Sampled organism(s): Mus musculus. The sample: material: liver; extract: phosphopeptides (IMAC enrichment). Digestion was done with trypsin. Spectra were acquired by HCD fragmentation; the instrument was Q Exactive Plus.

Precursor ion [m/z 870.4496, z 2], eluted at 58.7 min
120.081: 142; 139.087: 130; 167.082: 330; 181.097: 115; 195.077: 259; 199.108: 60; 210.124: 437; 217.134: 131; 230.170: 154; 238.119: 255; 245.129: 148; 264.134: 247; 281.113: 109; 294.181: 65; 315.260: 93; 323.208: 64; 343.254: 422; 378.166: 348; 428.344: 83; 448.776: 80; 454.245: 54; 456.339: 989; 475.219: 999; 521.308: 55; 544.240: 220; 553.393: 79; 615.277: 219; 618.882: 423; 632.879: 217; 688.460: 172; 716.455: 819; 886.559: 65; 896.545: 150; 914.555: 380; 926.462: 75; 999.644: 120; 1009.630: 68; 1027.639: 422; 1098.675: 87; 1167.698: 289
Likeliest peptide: (tmt)-LLPYPTLAS(ph)PPFD (99%)
Bonds covered: 10 of 12
Protein: TCF3 fusion partner homolog (Tfpt, Q3U1J1)
Residues: 247-259
Measured neutral mass: 1738.885 Da
Residues the ladder does not order: P5-T6, F12-D13
Peak annotations:
120.081: 142 <immonium F>; 139.087: 130 <n/a>; 167.082: 330 <n/a>; 181.097: 115 <internal-PT-H2O>; 195.077: 259 <n/a>; 199.108: 60 <internal-PT>; 210.124: 437 <n/a>; 217.134: 131 <internal-PF-CO>; 230.170: 154 <tag ion>; 238.119: 255 <n/a>; 245.129: 148 <internal-PF>; 264.134: 247 <n/a>; 281.113: 109 <y2+>; 294.181: 65 <n/a>; 315.260: 93 <a1+>; 323.208: 64 <n/a>; 343.254: 422 <b1+>; 378.166: 348 <y3+>; 428.344: 83 <a2+>; 448.776: 80 <n/a>; 454.245: 54 <n/a>; 456.339: 989 <b2+>; 475.219: 999 <y4+>; 521.308: 55 <n/a>; 544.240: 220 <y5-H3PO4+>; 553.393: 79 <b3+>; 615.277: 219 <y6-H3PO4+>; 618.882: 423 <n/a>; 632.879: 217 <n/a>; 688.460: 172 <a4+>; 716.455: 819 <b4+>; 886.559: 65 <a6+>; 896.545: 150 <b6-H2O+>; 914.555: 380 <b6+>; 926.462: 75 <y9-H3PO4+>; 999.644: 120 <a7+>; 1009.630: 68 <b7-H2O+>; 1027.639: 422 <b7+>; 1098.675: 87 <b8+>; 1167.698: 289 <b9-H3PO4+>